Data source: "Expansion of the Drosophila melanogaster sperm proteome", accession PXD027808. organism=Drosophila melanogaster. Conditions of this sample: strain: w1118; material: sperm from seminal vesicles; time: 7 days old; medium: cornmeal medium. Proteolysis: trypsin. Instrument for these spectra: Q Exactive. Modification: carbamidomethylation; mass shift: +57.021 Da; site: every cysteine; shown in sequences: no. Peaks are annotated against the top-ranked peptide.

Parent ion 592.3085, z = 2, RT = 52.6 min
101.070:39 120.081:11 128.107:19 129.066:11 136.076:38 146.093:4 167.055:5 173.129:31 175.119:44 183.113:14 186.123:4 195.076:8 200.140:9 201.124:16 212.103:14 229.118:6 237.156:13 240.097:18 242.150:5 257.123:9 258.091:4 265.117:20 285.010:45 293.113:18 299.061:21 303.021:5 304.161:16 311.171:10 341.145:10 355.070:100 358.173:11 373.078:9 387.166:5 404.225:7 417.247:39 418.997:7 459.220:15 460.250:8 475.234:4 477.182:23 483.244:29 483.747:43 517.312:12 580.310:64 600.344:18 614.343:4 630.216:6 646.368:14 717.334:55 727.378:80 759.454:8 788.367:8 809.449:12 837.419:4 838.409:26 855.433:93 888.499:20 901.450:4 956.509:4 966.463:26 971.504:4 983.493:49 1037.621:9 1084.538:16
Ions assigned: y1 175.119, y2 304.161, y3 417.247, y4 580.310, y5 727.378, y6 855.433, y7 983.493, y8 1084.538, b2 201.124, y6-H2O 837.419, y6-NH3 838.409, y7-NH3 966.463, y7-H2O 2+ 483.244, b2-H2O 183.113, b3-H2O 311.171, a2 173.129, internal-QQ 257.123, internal-TQQ 358.173, Q immonium 101.070, F immonium 120.081, Y immonium 136.076
Peptide: VTQQFYLER (confident, 99%)
Molecular formula: C54H82N14O16; Monoisotopic mass: 1182.6033 Da; Precursor neutral mass: 1182.602 Da; Order not shown by the fragments: none